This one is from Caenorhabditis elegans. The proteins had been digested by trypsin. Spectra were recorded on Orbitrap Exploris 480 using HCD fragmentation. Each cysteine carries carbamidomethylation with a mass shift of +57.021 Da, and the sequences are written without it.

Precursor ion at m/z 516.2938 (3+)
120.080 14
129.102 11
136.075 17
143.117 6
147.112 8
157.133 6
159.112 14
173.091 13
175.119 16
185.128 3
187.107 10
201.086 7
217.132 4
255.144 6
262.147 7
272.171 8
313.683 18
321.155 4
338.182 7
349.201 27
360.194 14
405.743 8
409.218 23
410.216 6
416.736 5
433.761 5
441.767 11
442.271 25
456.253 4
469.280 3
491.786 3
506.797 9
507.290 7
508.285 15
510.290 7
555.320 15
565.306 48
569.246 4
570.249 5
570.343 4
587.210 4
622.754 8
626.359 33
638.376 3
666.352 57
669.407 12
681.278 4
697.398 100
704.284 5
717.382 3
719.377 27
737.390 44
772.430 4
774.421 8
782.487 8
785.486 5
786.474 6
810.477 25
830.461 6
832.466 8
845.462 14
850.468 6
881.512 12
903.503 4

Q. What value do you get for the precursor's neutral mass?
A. From (m/z − 1.00728) × 3 we get 1545.860 Da.

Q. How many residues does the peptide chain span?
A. The peptide is 15 residues long.

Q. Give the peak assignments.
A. b7 = 697.398; y6 = 666.352; y5 = 565.306; y7 = 737.390; b6 = 626.359; b7++ = 349.201; y7-H2O = 719.377; b8 = 810.477; y3 = 409.218; b6++ = 313.683; immonium Y = 136.075; y1 = 175.119; b5 = 555.320; y4 = 508.285; y7-H2O++ = 360.194; int AT = 173.091; b9 = 881.512; y8-H2O = 832.466; a8 = 782.487; b8++ = 405.743; parent-H2O+++ = 510.290; y2 = 338.182; y8 = 850.468; int AL-CO = 157.133; y8-H2O++ = 416.736; y9-H2O = 903.503; b4 = 456.253; y2-NH3 = 321.155; int AL = 185.128; b10++ = 491.786

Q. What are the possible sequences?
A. TRPTVAALATGVAYR
Confidence: very high

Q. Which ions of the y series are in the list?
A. y1, y2, y3, y4, y5, y6, y7 and y8.

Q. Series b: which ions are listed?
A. b4, b5, b6, b7, b8, b9 and b10.

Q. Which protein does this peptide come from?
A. Medium-chain specific acyl-CoA dehydrogenase, mitochondrial (acdh-7, Q22781), residues 267 to 281.